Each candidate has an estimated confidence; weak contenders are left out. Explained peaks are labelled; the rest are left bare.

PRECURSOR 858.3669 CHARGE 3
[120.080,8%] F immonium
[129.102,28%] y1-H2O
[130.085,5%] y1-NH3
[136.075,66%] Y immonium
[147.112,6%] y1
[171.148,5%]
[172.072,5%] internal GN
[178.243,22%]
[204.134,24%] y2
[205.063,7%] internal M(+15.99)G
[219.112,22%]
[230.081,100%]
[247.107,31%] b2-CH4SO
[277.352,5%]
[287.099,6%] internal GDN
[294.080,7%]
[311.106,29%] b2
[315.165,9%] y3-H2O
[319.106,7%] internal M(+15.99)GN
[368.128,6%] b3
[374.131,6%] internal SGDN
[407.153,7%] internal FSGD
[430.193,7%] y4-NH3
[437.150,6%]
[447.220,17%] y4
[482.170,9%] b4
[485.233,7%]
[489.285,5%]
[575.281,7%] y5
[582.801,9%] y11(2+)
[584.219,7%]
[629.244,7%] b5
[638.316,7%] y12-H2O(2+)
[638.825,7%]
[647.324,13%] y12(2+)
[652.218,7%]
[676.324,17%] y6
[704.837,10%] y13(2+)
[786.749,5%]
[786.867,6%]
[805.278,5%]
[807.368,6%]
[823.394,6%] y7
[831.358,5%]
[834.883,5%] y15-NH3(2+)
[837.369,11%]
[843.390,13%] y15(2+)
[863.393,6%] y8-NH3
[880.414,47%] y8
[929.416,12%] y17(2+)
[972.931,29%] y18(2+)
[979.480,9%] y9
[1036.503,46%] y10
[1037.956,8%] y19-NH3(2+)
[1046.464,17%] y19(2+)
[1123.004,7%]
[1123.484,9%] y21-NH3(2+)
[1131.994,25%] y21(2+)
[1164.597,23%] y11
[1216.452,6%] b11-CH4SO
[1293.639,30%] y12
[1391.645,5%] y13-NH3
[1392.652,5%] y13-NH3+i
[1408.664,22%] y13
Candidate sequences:
#1 YM(+15.99)GNFSGDNYN(+0.98)EKGVGFTQNEGK - 0.99
Mods: oxidation on M2 and deamidation on N11 | Explained intensity: 73% | Bonds covered: 18 of 22 | Precursor neutral mass: 2572.079 Da | Order taken from the database: Y1-M2, G7-D8, N9-Y10, N20-E21

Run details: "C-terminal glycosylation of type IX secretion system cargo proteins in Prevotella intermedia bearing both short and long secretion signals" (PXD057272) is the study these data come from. The material is from Prevotella intermedia ATCC 25611 = DSM 20706. Experimental condition: strain: ATCC 25611; medium: brain-heart infusion and tryptic soy broth with hemin, vitamin K and cysteine; time: 24 h growth. The protease used was trypsin. Tandem mass spectra were obtained on Orbitrap Fusion Lumos by means of HCD fragmentation.